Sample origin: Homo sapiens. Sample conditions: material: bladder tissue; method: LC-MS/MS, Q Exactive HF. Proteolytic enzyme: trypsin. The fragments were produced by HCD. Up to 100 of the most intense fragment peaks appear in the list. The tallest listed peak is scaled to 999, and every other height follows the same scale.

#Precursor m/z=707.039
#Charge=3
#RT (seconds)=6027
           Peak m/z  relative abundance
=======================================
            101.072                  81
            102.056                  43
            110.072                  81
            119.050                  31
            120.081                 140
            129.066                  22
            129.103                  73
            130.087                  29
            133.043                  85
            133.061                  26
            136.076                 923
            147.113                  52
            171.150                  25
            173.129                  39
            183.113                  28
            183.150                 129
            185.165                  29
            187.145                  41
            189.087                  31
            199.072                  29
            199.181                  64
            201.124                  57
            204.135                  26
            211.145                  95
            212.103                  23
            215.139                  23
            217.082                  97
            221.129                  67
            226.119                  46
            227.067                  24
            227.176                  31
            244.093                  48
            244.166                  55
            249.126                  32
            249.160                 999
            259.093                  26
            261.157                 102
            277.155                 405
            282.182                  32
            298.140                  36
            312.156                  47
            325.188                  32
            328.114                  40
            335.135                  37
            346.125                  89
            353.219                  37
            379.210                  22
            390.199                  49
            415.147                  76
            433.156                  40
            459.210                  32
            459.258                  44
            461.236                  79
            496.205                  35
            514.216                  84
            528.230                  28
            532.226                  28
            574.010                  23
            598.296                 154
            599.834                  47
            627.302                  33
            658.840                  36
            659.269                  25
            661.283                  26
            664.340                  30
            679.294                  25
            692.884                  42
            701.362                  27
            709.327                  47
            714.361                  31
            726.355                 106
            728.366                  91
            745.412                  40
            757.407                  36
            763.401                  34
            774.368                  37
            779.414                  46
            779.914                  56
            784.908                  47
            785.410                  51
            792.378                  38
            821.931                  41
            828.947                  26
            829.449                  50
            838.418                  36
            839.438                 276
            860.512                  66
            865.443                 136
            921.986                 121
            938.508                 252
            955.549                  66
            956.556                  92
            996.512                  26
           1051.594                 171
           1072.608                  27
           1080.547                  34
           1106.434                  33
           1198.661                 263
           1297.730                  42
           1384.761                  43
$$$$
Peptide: YIISEESVFLVLQHAEGGK [0.99]
Modifications: none
From protein: Ribosomal protein S6 kinase delta-1 (RPS6KC1, Q96S38)
Taxon: Homo sapiens
Precursor neutral mass: 2118.095 Da
Residues the ladder does not order: Y1-I2
Ions assigned: 101.072: Q immonium; 102.056: E immonium; 110.072: H immonium; 120.081: F immonium; 129.103: y1-H2O; 130.087: y1-NH3; 136.076: Y immonium; 147.113: y1; 173.129: internal IS-CO; 183.113: internal IS-H2O; 189.087: internal SE-CO; 199.072: internal SE-H2O; 199.181: internal II-CO; 201.124: internal IS; 204.135: y2; 217.082: internal SE; 227.176: internal II; 244.093: internal EGG; 249.160: a2; 259.093: internal EE; 261.157: y3; 277.155: b2; 328.114: internal SEE-H2O; 346.125: internal SEE; 379.210: internal LQH; 390.199: y4; 433.156: internal SEES; 459.210: internal ISEE; 459.258: b4-H2O; 461.236: y5; 598.296: y6; 599.834: y11++; 692.884: y13++; 701.362: parent-NH3+++; 709.327: y7-NH3; 726.355: y7; 757.407: y14++; 821.931: y15++; 839.438: y8; 865.443: y16++; 921.986: y17++; 938.508: y9; 1051.594: y10; 1198.661: y11; 1297.730: y12; 1384.761: y13